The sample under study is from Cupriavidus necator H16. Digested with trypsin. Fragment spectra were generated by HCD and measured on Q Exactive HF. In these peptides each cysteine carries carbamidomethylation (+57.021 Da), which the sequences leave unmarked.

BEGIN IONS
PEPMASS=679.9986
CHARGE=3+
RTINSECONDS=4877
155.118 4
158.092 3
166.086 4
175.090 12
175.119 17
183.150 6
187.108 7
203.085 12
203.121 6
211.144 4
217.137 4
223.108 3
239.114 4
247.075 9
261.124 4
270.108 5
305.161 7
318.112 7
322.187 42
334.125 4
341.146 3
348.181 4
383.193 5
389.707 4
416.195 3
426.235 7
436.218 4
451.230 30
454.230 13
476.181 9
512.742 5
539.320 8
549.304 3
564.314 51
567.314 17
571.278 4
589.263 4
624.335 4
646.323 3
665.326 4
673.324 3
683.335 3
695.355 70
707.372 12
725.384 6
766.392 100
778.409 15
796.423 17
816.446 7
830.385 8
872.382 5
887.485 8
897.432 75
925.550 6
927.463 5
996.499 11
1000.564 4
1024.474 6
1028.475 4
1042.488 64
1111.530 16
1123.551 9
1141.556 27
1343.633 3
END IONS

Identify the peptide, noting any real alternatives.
{"IGPDALGTAMDVMAMLEFR": 0.99}

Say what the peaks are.
158.092 is y1-NH3+, 175.090 is internal AM-CO, 175.119 is y1+, 203.085 is internal AM, 247.075 is internal MD, 270.108 is internal GPD, 305.161 is y2-NH3+, 318.112 is internal AMD, 322.187 is y2+, 334.125 is internal MAM, 341.146 is internal GPDA, 348.181 is y5++, 383.193 is b4+, 426.235 is a5+, 436.218 is b5-H2O+, 451.230 is y3+, 454.230 is b5+, 539.320 is a6+, 549.304 is b6-H2O+, 564.314 is y4+, 567.314 is b6+, 624.335 is b7+, 695.355 is y5+, 707.372 is b8-H2O+, 725.384 is b8+, 766.392 is y6+, 778.409 is b9-H2O+, 796.423 is b9+, 897.432 is y7+, 927.463 is b10+, 996.499 is y8+, 1024.474 is b11-H2O+, 1042.488 is b11+, 1111.530 is y9+, 1123.551 is b12-H2O+, 1141.556 is b12+, 1343.633 is b14+

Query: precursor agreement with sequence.
+0.3 ppm, based on a calculated m/z of 679.9984.